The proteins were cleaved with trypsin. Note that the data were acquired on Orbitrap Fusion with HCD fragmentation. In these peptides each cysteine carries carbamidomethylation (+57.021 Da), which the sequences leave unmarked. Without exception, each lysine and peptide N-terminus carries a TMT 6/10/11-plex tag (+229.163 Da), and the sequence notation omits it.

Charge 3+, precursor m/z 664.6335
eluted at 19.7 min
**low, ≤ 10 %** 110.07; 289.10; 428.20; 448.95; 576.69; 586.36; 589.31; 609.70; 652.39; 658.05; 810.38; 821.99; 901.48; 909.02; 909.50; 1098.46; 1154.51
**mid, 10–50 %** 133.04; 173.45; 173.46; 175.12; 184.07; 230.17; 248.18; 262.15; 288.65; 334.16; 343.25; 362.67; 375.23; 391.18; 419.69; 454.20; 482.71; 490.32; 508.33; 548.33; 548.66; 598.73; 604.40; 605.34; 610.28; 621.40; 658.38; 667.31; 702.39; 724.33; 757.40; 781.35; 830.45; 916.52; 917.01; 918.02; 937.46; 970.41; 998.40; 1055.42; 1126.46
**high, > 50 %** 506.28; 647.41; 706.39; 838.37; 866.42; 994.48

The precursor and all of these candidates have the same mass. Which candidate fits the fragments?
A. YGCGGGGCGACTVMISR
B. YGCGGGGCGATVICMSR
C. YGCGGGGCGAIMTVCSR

A. For the b and y ions, the match counts are 18 for A, 14 for B and 14 for C.

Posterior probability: 0.99
Assigned peaks:
ion	m/z
y1	175.12
y2	262.15
y3	375.23
y4	506.28
y5	605.34
y6	706.39
y7	866.42
y8	937.46
y9	994.48
y10	1154.51
b3	610.28
b4	667.31
b5	724.33
b6	781.35
b7	838.37
b8	998.40
b9	1055.42
b10	1126.46
a7	810.38
a8	970.41
a10	1098.46
CGA internal	289.10
Imm-C(cam)	133.04
tag ion	230.17
Probably co-isolated: VKADKDSPNLAQLQQASR (4+, m/z 664.89): y5 589.31, y6 702.39, y7 830.45, y8 901.48